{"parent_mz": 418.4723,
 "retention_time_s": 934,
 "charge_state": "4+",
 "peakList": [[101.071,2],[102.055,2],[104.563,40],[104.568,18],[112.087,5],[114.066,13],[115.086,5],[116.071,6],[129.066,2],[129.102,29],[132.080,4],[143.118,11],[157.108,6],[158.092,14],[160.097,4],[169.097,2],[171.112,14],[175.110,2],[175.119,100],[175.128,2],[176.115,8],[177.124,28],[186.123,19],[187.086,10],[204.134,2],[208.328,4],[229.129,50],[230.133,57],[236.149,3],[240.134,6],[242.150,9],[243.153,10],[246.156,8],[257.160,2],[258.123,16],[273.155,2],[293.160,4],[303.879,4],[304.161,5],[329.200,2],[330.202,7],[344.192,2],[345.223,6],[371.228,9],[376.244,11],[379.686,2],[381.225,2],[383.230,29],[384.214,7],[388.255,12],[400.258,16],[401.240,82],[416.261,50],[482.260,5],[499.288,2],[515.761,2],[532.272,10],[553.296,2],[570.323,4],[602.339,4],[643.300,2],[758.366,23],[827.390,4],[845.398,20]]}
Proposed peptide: KELQAAGKSPEDLER (confident)
Modified residues: none
Molecular formula: C70H119N21O26
Calculated monoisotopic mass: 1669.8635 Da
Matched intensity: 29%
Backbone bonds with an ion: 9 of 14
Protein match: Glucose-6-phosphate isomerase (GPI, P06744)
Species: Homo sapiens
Measured neutral mass: 1669.860 Da
Interpreted peaks:
- 101.071: Q immonium
- 102.055: E immonium
- 112.087: R-NH3 immonium
- 157.108: y1-H2O
- 158.092: y1-NH3
- 175.119: y1
- 240.134: b2-H2O
- 257.160: internal AGK
- 258.123: y4-NH3++
- 273.155: internal GKS
- 304.161: y2
- 344.192: internal AGKS
- 371.228: b3
- 379.686: y6++
- 482.260: b4-NH3
- 499.288: b4
- 515.761: y9++
- 532.272: y4
- 553.296: b5-NH3
- 570.323: b5
- 643.300: y5-H2O
- 758.366: y6
- 827.390: y7-H2O
- 845.398: y7

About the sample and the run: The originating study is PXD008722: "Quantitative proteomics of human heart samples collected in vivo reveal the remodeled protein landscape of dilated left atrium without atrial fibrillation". Organism(s): Homo sapiens. Experimental condition: material: right atrium biopsy; clinical group: mitral valve regurgitation; fraction: 11. Enzyme used for proteolysis: trypsin. Note that the data were acquired on Q Exactive with HCD fragmentation.